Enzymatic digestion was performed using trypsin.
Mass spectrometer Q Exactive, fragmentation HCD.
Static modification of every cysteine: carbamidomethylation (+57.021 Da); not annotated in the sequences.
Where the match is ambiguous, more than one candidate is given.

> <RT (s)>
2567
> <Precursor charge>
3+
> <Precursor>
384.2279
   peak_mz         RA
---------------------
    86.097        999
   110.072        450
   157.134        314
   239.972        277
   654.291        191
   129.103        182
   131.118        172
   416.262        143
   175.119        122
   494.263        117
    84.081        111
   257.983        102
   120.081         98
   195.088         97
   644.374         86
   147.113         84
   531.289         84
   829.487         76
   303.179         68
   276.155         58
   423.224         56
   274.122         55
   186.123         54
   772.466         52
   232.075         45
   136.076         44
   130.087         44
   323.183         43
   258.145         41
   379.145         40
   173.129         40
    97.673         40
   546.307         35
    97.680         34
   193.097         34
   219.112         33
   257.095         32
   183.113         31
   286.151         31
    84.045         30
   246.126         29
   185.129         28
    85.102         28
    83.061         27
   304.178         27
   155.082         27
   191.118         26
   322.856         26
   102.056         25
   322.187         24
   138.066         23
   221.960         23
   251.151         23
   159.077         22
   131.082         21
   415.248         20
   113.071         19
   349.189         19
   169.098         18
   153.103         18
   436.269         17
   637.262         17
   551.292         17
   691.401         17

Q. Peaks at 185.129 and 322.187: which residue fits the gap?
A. Gap 137.058: histidine (H), residue mass 137.059.

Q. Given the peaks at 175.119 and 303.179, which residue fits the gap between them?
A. A residue mass of 128.059, that of glutamine (Q), matches the observed gap of 128.060.

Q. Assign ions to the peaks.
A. 175.119 y1 | 303.179 y2 | 416.262 y3 | 531.289 y4 | 644.374 y5 | 772.466 y6 | 829.487 y7 | 415.248 y7²⁺ | 322.856 y8³⁺ | 185.129 b2 | 322.187 b3 | 286.151 y2-NH3 | 304.178 b3-H2O | 157.134 a2 | 186.123 internal-GK | 195.088 internal-HG | 251.151 internal-LH | 323.183 internal-HGK | 436.269 internal-LHGK | 84.045 Q-NH3 immonium | 84.081 K-NH3 immonium | 86.097 L/I immonium | 110.072 H immonium

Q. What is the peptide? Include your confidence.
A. {"ALHGKLDLQR": 0.99}